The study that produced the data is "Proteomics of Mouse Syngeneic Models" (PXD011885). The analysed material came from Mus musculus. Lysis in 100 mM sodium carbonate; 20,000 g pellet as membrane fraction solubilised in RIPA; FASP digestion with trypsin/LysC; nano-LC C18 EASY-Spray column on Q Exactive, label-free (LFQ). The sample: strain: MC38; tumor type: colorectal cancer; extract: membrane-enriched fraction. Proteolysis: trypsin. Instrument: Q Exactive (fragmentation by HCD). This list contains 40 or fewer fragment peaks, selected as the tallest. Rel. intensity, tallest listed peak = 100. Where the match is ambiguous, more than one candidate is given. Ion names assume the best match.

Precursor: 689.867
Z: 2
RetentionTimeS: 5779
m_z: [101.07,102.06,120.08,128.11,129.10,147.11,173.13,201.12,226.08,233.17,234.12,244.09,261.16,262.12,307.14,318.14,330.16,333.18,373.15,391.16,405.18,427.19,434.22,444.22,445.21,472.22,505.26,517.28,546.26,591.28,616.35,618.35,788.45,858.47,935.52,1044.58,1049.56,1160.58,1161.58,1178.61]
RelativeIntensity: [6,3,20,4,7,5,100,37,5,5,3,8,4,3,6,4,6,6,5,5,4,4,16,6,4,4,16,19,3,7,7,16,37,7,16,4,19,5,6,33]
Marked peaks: 147.11 is y1, 333.18 is y3, 434.22 is y4, 505.26 is y5, 618.35 is y6, 788.45 is y8, 935.52 is y9, 1049.56 is y10, 1178.61 is y11, 201.12 is b2, 330.16 is b3, 591.28 is b5, 129.10 is y1-H2O, 1160.58 is y11-H2O, 1161.58 is y11-NH3, 173.13 is a2, 226.08 is EN-H2O internal, 234.12 is NF-CO internal, 244.09 is EN internal, 262.12 is NF internal, 373.15 is ENF-H2O internal, 391.16 is ENF internal, 102.06 is imm. E, 120.08 is imm. F
Peptide: TVENFVALATGEK (prob. 99%)
Formula: C61H99N15O21 | Calculated mass: 1377.7140 Da | From protein: Peptidyl-prolyl cis-trans isomerase C (Ppic, P30412) | Residues: 66-78 | Taxon: Mus musculus | Measured neutral mass: 1377.719 Da | Stretches of unproven order: T1-V2, V6-A7, G11-E12